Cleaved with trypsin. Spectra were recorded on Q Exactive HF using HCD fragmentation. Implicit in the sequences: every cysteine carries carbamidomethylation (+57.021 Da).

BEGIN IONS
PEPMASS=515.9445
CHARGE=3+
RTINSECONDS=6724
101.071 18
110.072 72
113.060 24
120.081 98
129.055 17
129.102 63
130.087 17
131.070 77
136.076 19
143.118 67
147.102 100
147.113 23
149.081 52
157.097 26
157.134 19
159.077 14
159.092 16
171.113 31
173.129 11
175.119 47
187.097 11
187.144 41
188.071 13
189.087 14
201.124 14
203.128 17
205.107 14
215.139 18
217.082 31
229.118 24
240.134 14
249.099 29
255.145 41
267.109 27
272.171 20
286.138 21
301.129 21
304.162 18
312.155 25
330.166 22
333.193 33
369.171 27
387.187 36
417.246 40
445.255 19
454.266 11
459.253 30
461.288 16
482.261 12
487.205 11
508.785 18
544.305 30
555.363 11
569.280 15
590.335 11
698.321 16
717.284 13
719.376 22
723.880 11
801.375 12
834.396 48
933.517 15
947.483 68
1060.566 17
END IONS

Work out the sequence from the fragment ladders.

Since the precursor at m/z 515.9445 has charge 3+, its neutral mass is 1544.812 Da.

y series | from C-terminus | start H2O + H+ (19.018):
y1 147.113: +128.095 = K
y2 333.193: +186.080 = W
y3 461.288: +128.095 = K
y4 590.335: +129.047 = E
y5 719.376: +129.041 = E
y6 834.396: +115.020 = D
y7 947.483: +113.087 = L/I
y8 1060.566: +113.083 = L/I
Subtracting the last y ion from MH+: 485.25 = an unresolved gap

These singly charged ions give only part of the sequence: {485.25}LLDEEKWK. Each L may be isoleucine.

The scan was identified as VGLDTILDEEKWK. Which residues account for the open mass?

485.25 Da is VGLDT, whose residues add up to 485.249.
Its calculated mass is 1544.809 Da, and the precursor gives 1544.812.

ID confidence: 99%
Peak annotations:
| m/z | ion |
|---|---|
| 947.483 | y7+ |
| 129.102 | a2+ |
| 834.396 | y6+ |
| 387.187 | int(EEK) |
| 333.193 | y2+ |
| 157.097 | b2+ |
| 312.155 | int(LDT-H2O) |
| 147.113 | y1+ |
| 719.376 | y5+ |
| 330.166 | int(LDT) |
| 286.138 | int(GLD) |
| 130.087 | y1-NH3+ |
| 1060.566 | y8+ |
| 159.092 | imm(W) |
| 461.288 | y3+ |
| 590.335 | y4+ |
| 487.205 | int(LDEE) |
| 723.880 | y12++ |